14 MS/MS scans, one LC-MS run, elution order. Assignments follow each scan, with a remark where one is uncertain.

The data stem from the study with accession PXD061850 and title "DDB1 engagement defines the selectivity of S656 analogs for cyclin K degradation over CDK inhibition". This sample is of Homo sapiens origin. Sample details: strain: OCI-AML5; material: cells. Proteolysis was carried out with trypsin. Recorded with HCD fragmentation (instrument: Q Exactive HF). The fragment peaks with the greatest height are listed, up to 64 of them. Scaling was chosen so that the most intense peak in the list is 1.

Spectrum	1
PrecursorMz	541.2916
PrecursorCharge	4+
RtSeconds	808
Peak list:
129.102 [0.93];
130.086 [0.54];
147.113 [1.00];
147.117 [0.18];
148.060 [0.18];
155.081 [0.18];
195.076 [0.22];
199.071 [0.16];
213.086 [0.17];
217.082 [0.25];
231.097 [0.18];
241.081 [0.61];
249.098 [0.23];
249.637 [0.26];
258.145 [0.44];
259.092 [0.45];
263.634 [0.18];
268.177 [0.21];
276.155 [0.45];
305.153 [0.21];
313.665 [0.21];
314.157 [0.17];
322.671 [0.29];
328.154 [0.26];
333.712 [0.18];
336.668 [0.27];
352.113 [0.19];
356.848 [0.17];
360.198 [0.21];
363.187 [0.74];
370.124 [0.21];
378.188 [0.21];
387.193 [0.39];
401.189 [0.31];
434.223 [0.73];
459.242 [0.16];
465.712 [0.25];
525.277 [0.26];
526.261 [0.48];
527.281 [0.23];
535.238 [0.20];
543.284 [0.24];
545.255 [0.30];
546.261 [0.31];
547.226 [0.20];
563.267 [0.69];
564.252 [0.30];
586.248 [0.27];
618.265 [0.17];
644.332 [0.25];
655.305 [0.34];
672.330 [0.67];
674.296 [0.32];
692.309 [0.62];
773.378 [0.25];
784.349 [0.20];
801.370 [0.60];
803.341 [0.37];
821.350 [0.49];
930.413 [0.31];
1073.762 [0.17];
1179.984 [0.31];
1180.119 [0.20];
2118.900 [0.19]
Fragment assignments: 258.145 is b5++, 387.193 is b4, 545.255 is b9++, 322.671 is b6++, 249.637 is b5-NH3++, 773.378 is b7, 217.082 is b2, 644.332 is b6, 378.188 is b7-H2O++, 313.665 is b6-H2O++, 314.157 is b6-NH3++, 199.071 is b2-H2O
Interpretation: SEAVKEEC[+57.0215]RLLNAPPVPPR
Chance of being right: 0.45
Runners-up: VLYRHM[+15.9949]QAKGVLLTDGSEK at M+1 (0.05); something else (0.50)

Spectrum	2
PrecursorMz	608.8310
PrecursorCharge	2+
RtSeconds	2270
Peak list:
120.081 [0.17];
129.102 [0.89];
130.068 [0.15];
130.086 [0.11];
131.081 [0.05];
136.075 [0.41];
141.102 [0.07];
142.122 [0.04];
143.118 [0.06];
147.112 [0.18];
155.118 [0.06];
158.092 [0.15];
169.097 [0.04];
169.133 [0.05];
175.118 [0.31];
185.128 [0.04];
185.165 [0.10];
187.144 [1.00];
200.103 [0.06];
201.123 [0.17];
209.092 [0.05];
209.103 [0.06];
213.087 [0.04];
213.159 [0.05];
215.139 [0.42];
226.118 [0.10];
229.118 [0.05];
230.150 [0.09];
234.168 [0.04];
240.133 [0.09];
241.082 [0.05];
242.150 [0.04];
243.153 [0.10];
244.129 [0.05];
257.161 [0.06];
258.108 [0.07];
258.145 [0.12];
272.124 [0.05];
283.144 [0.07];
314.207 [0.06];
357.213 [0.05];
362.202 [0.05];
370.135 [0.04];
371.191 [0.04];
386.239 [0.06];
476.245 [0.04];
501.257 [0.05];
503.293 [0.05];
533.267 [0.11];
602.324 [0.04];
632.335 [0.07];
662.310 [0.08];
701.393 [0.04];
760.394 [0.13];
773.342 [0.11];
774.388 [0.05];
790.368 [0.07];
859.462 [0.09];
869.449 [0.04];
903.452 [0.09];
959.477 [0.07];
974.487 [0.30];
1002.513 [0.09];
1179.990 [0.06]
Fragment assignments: 187.144 is a2, 129.102 is y1-H2O, 215.139 is b2, 147.112 is y1, 258.145 is y2-NH3, 533.267 is y5, 130.086 is y1-NH3, 773.342 is y7-NH3, 903.452 is y8, 1002.513 is y9, 662.310 is y6, 790.368 is y7, 314.207 is b3, 257.161 is y2-H2O, 362.202 is y3, 476.245 is y4, 371.191 is internal LQE
Interpretation: TIVLQEGNSQK
Chance of being right: 0.99
Theoretical neutral mass: 1215.6459 Da
Protein's organism: Homo sapiens

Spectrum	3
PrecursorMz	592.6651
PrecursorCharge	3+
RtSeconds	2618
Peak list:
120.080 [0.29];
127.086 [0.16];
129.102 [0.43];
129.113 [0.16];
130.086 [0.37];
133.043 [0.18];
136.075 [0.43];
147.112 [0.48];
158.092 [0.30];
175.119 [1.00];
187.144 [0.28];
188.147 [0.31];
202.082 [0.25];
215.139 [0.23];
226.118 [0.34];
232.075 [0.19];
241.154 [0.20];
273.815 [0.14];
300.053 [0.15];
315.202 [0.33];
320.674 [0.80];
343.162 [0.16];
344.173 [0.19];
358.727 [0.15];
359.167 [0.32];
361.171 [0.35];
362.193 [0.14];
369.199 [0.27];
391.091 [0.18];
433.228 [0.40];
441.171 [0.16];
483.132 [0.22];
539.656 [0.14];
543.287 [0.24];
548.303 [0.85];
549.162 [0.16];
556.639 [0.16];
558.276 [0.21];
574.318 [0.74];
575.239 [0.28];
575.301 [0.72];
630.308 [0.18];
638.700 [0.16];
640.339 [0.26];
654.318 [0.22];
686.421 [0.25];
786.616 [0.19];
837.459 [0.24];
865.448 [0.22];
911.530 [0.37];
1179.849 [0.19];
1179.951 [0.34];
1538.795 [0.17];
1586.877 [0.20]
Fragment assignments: 320.674 is b5++, 147.112 is y1, 129.102 is y1-H2O, 433.228 is b7++, 911.530 is y9, 130.086 is y1-NH3, 369.199 is b6++, 640.339 is b5, 686.421 is y7, 543.287 is b4, 837.459 is a7, 865.448 is b7, 129.113 is a1
Interpretation: RKEEPPQPQLANGALK
Chance of being right: 0.90
Theoretical neutral mass: 1774.9690 Da
Protein's organism: Homo sapiens

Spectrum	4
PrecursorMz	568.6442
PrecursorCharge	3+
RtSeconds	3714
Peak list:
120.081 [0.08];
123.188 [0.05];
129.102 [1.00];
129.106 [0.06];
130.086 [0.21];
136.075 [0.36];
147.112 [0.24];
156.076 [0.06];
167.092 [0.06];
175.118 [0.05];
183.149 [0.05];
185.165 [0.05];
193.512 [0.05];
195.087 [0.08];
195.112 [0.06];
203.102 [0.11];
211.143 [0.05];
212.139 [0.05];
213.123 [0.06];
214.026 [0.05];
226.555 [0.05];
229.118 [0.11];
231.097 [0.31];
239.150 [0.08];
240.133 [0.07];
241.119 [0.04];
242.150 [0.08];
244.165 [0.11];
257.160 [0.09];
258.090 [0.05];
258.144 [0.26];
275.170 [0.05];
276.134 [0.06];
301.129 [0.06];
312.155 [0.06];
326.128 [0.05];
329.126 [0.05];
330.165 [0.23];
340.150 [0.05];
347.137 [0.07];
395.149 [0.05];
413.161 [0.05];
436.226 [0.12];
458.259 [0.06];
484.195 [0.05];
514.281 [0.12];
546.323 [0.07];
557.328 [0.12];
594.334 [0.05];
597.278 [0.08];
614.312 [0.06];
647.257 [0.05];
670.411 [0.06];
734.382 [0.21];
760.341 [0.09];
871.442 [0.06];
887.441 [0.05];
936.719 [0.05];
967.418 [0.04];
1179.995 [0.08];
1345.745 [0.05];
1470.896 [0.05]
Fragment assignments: 129.102 is y1-H2O, 136.075 is Y immonium, 258.144 is y2-NH3, 147.112 is y1, 330.165 is internal TEV, 130.086 is y1-NH3, 734.382 is y7, 514.281 is b9++, 436.226 is y8++, 557.328 is b5, 257.160 is y2-H2O, 546.323 is y5, 347.137 is internal GMSA, 213.123 is b2-NH3, 614.312 is b11-H2O++, 871.442 is y8, 458.259 is b4, 312.155 is internal TEV-H2O, 670.411 is b6, 413.161 is internal HGMS, 326.128 is internal HGM, 212.139 is b2-H2O, 275.170 is y2
Interpretation: KTEVVIYHGMSALQK
Chance of being right: 0.99
Theoretical neutral mass: 1702.9076 Da
Protein's organism: Homo sapiens

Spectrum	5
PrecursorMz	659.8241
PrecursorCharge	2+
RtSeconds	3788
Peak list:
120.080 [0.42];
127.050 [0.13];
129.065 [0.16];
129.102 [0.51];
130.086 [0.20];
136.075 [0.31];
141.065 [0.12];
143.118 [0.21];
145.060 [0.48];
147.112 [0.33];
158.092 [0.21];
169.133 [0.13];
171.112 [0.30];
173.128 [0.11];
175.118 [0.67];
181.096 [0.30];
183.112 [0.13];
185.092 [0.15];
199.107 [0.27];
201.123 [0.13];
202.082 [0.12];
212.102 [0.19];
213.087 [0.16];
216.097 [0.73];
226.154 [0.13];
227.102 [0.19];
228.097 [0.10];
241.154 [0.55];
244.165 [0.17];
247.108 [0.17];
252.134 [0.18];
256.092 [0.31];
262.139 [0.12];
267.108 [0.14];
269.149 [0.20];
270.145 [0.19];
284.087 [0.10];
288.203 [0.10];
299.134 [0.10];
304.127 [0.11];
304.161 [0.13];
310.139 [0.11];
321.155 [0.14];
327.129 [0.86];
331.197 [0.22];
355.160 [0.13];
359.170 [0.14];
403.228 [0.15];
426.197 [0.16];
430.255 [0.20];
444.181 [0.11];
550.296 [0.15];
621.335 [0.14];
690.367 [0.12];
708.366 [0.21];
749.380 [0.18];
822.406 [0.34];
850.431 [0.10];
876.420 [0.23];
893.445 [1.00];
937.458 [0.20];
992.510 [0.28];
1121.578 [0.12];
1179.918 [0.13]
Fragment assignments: no assignments
Interpretation: not identified

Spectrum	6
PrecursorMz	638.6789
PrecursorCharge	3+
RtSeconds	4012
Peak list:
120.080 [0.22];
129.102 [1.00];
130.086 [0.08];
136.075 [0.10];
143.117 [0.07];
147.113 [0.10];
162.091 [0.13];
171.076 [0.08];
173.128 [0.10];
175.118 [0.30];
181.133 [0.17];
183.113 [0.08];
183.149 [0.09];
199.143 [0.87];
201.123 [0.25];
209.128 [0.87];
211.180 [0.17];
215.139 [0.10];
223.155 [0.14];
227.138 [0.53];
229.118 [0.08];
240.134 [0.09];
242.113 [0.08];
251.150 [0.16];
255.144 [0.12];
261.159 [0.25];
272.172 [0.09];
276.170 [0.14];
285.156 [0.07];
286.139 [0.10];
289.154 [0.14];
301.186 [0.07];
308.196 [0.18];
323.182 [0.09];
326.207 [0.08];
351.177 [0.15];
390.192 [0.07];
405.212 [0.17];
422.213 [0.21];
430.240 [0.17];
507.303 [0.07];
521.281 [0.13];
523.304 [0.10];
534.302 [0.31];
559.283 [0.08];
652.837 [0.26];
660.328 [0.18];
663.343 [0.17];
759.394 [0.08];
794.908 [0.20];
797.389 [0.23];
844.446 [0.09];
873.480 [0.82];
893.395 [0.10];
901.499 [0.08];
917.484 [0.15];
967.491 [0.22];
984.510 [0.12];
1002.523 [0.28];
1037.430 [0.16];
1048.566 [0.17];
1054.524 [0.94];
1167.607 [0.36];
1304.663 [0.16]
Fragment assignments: 129.102 is y1-H2O, 1054.524 is b10, 1167.607 is b11, 917.484 is b9, 147.113 is y1, 240.134 is b3-H2O, 130.086 is y1-NH3, 143.117 is a2
Interpretation: VASSRISDTHLAEIMVGK
Chance of being right: 0.60
Runners-up: something else (0.40)
Further peaks fit a co-eluting peptide: FKEPLPEYVR, 2+, precursor 639.35. Ions: 175.118 is y1, 276.170 is b2, 405.212 is b3, 663.343 is y5, 873.480 is y7, 1002.523 is y8

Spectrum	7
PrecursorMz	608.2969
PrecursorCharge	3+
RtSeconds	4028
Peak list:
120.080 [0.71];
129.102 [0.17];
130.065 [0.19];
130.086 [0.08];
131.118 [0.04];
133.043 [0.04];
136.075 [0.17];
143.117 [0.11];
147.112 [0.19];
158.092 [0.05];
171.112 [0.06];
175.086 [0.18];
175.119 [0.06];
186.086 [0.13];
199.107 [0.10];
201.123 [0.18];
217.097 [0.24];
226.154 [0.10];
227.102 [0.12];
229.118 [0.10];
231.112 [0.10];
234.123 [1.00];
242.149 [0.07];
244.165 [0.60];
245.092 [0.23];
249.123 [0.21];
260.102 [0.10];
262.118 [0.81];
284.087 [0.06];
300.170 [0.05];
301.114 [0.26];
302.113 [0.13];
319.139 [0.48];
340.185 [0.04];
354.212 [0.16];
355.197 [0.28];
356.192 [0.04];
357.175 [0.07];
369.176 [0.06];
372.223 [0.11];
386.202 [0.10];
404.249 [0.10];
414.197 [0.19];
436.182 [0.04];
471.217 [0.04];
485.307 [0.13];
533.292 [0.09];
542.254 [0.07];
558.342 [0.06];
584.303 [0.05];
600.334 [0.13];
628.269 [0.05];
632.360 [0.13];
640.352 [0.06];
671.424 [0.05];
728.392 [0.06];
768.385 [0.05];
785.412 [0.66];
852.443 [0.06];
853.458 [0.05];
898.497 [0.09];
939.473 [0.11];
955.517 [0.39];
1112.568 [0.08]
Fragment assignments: no assignments
Interpretation: none found
Several fragments fit a peptide of similar m/z: NFGIGQDIQPK, 2+, precursor 608.82. Ions: 147.112 is y1, 244.165 is y2, 262.118 is b2, 319.139 is b3, 372.223 is y3, 485.307 is y4, 600.334 is y5, 728.392 is y6, 785.412 is y7, 898.497 is y8, 955.517 is y9

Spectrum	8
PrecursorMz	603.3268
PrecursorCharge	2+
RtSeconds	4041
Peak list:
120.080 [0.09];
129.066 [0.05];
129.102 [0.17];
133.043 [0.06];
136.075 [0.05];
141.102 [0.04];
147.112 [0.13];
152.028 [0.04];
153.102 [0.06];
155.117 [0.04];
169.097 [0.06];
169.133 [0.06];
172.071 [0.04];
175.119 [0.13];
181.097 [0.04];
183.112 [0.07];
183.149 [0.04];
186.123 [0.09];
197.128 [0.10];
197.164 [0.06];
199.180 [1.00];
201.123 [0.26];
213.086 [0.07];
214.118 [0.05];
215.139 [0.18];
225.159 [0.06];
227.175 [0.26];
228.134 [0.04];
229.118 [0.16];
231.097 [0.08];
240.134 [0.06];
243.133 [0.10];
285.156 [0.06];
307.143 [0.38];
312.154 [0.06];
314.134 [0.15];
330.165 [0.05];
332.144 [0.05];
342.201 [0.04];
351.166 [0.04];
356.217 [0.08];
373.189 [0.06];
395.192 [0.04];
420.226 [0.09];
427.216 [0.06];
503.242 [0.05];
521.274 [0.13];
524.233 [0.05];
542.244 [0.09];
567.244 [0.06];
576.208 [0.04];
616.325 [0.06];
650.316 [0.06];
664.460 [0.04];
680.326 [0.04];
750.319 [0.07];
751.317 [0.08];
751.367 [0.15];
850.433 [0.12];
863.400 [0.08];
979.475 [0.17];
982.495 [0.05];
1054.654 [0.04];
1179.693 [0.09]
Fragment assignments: 199.180 is a2, 307.143 is y2, 201.123 is internal VT, 227.175 is b2, 215.139 is internal TI, 979.475 is y8, 129.102 is y1-H2O, 229.118 is internal EV, 751.367 is y6, 314.134 is internal TET-H2O, 147.112 is y1, 521.274 is y4, 850.433 is y7, 197.128 is internal TI-H2O, 243.133 is internal IE, 420.226 is y3, 231.097 is internal TE, 356.217 is b3, 183.112 is internal VT-H2O, 213.086 is internal TE-H2O, 650.316 is y5, 133.043 is C(cam) immonium, 312.154 is internal EVT-H2O, 332.144 is internal TET, 330.165 is internal EVT, 342.201 is internal IEV
Interpretation: LIEVTETIC[+57.0215]K
Chance of being right: 0.99
Theoretical neutral mass: 1204.6373 Da
Protein's organism: Homo sapiens

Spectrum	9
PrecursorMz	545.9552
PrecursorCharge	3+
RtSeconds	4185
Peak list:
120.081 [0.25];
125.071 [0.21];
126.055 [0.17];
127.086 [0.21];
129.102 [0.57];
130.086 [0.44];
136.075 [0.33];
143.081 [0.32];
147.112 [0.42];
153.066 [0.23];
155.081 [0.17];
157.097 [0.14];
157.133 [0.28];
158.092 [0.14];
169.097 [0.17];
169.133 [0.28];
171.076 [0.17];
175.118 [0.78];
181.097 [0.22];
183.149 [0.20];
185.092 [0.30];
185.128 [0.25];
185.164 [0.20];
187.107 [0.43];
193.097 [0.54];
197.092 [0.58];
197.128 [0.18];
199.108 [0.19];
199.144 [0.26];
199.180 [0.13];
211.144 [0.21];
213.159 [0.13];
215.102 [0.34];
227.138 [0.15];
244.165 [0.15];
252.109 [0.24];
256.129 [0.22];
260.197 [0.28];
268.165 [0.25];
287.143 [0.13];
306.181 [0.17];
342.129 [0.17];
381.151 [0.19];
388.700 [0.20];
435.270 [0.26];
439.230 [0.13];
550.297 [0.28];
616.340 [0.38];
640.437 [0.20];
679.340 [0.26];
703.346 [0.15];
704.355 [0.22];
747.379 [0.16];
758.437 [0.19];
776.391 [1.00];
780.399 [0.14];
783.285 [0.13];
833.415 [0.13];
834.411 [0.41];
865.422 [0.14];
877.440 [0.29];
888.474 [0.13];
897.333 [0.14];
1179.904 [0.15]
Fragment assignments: 175.118 is y1, 834.411 is y7, 616.340 is b6, 169.133 is a2, 197.128 is b2, 747.379 is y6, 158.092 is y1-NH3
Interpretation: VPPPPQSVSMAEQLR
Chance of being right: 0.90
Theoretical neutral mass: 1634.8450 Da
Protein's organism: Homo sapiens
Further peaks fit a co-eluting peptide: HNEETGDNVGPLIIK, 3+, precursor 545.95. Ions: 147.112 is y1, 252.109 is b2, 260.197 is y2, 381.151 is b3, 640.437 is y6, 783.285 is b7, 897.333 is b8

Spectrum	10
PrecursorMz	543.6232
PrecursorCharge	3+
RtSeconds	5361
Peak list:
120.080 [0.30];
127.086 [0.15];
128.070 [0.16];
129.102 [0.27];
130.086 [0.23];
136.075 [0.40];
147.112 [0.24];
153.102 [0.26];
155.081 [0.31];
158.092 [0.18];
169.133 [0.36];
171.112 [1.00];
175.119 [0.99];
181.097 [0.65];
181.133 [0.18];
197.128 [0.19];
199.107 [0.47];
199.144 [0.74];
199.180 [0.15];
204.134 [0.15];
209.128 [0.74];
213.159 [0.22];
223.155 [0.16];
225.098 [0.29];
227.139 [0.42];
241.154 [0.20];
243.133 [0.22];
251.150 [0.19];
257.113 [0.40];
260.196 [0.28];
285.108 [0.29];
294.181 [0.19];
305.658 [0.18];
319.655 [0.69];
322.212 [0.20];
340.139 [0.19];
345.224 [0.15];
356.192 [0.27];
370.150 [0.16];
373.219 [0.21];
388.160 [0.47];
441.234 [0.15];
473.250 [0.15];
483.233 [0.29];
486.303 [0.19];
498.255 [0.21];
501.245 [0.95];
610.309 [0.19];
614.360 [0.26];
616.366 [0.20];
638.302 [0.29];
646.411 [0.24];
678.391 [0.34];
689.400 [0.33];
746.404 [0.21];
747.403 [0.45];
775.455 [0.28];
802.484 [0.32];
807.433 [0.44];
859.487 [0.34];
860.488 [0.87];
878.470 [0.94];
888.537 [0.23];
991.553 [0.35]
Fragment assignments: 175.119 is y1, 501.245 is b4, 878.470 is y7, 319.655 is b5++, 388.160 is b3, 807.433 is y6, 136.075 is Y immonium, 991.553 is y8, 678.391 is y5, 225.098 is b2, 483.233 is b4-H2O, 638.302 is b5, 746.404 is y12++, 610.309 is a5, 158.092 is y1-NH3, 370.150 is b3-H2O, 473.250 is a4
Interpretation: HSYLHLAENYLIR
Chance of being right: 0.99
Theoretical neutral mass: 1627.8471 Da
Protein's organism: Homo sapiens

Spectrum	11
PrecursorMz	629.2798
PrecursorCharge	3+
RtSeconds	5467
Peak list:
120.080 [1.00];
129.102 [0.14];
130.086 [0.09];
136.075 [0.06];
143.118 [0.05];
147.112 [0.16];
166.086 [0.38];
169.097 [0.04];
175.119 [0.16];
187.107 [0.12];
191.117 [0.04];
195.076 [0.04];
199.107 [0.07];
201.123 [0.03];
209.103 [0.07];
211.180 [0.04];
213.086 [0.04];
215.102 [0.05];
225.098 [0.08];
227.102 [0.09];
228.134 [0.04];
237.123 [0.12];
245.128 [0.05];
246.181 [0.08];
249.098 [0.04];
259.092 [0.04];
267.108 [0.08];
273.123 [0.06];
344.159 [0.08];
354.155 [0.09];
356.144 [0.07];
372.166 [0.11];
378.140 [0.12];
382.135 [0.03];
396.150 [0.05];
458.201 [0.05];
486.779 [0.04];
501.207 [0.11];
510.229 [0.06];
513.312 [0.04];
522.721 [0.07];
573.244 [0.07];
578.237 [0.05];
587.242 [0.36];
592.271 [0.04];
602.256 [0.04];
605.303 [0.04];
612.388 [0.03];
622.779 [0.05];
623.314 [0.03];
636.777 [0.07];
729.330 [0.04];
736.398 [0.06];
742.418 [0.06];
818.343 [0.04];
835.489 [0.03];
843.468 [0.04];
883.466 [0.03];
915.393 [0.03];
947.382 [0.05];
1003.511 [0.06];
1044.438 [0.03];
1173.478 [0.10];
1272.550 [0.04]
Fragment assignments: no assignments
Interpretation: not identified

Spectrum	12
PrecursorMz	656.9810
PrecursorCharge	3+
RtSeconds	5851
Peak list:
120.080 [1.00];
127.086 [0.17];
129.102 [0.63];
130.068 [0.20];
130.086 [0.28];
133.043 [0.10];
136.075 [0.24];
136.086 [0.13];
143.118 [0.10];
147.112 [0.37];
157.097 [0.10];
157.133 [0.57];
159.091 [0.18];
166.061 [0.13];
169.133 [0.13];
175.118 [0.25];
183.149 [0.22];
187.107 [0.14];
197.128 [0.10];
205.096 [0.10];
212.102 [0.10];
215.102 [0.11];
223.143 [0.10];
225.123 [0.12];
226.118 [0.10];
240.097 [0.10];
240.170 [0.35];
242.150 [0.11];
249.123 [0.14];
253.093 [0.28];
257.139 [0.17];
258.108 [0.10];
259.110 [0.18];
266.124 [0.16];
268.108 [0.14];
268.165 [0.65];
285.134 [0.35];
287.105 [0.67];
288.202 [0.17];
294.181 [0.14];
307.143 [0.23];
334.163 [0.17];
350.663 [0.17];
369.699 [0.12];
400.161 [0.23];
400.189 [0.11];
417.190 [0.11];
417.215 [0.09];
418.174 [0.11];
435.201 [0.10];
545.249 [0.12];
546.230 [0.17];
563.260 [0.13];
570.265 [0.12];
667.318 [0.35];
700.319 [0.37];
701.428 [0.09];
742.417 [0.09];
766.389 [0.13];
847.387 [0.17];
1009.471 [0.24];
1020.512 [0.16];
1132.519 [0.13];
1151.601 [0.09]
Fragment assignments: 700.319 is y13++, 667.318 is b6, 175.118 is y1, 334.163 is b6++, 570.265 is b5, 157.097 is b3++, 133.043 is C(cam) immonium
Interpretation: KSPC[+57.0215]PPTGGTHDQSSKER
Chance of being right: 0.45
Runners-up: something else (0.55)

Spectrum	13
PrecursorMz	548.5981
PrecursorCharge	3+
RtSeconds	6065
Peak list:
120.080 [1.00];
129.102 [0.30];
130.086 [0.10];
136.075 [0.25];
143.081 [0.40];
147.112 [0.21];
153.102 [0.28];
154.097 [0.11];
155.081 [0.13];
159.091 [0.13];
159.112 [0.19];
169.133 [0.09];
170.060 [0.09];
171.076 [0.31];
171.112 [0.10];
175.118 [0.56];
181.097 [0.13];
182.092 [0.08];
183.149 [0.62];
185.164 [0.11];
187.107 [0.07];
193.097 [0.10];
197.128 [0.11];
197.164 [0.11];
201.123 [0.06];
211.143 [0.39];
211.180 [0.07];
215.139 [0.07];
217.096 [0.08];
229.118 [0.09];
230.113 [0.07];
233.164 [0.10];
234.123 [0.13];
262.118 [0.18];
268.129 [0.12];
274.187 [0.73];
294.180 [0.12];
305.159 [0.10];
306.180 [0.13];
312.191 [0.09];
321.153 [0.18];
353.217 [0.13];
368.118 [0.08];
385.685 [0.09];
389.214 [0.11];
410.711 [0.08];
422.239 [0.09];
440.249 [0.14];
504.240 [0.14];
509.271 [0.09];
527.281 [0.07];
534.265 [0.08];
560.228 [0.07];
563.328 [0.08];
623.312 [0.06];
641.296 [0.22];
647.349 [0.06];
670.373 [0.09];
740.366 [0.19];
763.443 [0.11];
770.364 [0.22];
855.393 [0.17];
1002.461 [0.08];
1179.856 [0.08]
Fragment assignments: 129.102 is a2, 770.364 is b11, 147.112 is y1, 130.086 is y1-NH3, 1002.461 is y10
Interpretation: GVGGSLGGGAGDDAEPLSK
Chance of being right: 0.60
Runners-up: something else (0.40)

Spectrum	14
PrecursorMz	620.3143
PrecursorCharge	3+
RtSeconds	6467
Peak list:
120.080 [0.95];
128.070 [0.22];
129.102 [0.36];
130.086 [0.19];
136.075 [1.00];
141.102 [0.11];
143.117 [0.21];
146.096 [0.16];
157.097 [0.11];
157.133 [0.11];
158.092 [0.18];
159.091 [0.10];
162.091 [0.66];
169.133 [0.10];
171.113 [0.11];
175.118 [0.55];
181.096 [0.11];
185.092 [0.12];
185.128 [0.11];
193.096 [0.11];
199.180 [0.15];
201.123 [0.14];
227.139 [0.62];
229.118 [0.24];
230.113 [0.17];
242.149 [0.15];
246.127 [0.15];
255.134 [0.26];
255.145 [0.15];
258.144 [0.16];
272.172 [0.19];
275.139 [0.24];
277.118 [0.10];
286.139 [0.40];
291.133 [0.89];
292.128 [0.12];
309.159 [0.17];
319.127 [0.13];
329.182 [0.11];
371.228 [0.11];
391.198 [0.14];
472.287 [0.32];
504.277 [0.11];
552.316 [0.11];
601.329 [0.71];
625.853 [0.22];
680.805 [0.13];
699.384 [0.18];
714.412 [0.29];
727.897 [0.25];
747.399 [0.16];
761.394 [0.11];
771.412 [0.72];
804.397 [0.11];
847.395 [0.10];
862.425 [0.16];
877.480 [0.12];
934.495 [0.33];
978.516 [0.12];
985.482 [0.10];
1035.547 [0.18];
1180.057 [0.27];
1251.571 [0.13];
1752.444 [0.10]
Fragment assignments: no assignments
Interpretation: unassigned
Several fragments fit a peptide of similar m/z: LDGLVETPTGYIESLPR, 3+, precursor 620.66. Ions: 175.118 is y1, 229.118 is b2, 272.172 is y2, 286.139 is b3, 472.287 is y4, 601.329 is y5, 714.412 is y6, 877.480 is y7, 934.495 is y8, 1035.547 is y9